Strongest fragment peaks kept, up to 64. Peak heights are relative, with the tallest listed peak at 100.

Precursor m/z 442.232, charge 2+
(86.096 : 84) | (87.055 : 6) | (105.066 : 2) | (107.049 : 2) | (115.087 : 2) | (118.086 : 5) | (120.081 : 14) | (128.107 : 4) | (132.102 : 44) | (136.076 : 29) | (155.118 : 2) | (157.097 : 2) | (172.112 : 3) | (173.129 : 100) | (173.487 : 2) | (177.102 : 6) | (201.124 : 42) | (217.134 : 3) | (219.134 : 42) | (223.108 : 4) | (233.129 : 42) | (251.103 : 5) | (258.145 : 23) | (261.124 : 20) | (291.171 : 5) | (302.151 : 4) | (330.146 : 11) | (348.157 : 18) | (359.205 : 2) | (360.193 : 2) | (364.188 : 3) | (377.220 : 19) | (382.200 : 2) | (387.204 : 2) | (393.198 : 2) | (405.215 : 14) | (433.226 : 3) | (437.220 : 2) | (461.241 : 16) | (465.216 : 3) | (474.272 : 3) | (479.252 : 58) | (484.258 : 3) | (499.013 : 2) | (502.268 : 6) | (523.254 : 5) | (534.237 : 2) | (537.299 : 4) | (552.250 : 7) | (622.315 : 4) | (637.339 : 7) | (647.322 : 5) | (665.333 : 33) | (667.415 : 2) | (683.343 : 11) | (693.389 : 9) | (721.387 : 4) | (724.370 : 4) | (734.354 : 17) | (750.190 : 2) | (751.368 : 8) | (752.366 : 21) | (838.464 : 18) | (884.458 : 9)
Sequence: SIGFPYSL - 0.99
Theoretical neutral mass: 882.4487 Da; Matched intensity: 85%; Bonds covered: 6 of 7; Measured neutral mass: 882.449 Da; Residues whose order the peaks leave open: S1-I2
Interpreted peaks: 132.102 [y1]; 219.134 [y2]; 382.200 [y3]; 479.252 [y4]; 683.343 [y6]; 201.124 [b2]; 258.145 [b3]; 405.215 [b4]; 502.268 [b5]; 665.333 [b6]; 752.366 [b7]; 364.188 [y3-H2O]; 461.241 [y4-H2O]; 387.204 [b4-H2O]; 484.258 [b5-H2O]; 647.322 [b6-H2O]; 734.354 [b7-H2O]; 173.129 [a2]; 377.220 [a4]; 474.272 [a5]; 637.339 [a6]; 724.370 [a7]; 433.226 [precursor-H2O++]; 223.108 [internal-YS-CO]; 233.129 [internal-PY-CO]; 251.103 [internal-YS]; 261.124 [internal-PY]; 302.151 [internal-GFP]; 330.146 [internal-PYS-H2O]; 348.157 [internal-PYS]; 465.216 [internal-GFPY]; 86.096 [imm L/I]; 120.081 [imm F]; 136.076 [imm Y]

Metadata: The specimen is from Homo sapiens. No protease step here; the peptides were measured undigested. The peptides were measured on Orbitrap Fusion.